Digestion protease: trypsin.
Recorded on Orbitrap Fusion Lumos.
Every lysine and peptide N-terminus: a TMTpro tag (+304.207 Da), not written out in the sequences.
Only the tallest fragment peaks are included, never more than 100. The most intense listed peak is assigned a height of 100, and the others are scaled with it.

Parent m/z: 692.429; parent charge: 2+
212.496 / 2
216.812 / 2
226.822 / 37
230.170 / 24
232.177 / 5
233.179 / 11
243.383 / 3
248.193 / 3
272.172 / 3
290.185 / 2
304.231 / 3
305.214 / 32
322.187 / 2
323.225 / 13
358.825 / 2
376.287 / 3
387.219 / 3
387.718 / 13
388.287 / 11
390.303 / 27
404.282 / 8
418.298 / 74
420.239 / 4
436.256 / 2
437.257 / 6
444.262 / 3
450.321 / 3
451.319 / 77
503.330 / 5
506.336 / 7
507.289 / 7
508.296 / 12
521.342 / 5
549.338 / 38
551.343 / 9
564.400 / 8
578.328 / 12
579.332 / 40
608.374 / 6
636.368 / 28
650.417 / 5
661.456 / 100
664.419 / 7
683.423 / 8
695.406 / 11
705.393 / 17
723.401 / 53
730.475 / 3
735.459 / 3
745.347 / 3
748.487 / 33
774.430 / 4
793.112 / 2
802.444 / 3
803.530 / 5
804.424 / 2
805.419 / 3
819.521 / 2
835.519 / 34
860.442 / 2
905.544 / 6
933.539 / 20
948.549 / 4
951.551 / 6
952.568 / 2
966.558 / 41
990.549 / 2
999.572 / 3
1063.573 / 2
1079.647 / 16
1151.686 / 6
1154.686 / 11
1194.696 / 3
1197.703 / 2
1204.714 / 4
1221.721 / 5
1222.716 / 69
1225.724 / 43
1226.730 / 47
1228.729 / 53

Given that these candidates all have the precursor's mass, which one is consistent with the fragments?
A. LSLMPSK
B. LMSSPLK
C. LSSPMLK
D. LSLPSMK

LMSSPLK, candidate B.

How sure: 90%
Competing matches: LMSSPIK, 5%
Assignments (best match): intact tag 305.214 | a1 390.303 | b1 418.298 | y1 451.319 | a2 521.342 | b2 549.338 | y2 564.400 | a3 608.374 | b3 636.368 | y3 661.456 | precursor-18^2 683.423 | a4 695.406 | b4-18 705.393 | b4 723.401 | y4-18 730.475 | y4 748.487 | b5-18 802.444 | y5 835.519 | a6 905.544 | b6 933.539 | y6-18 948.549 | y6 966.558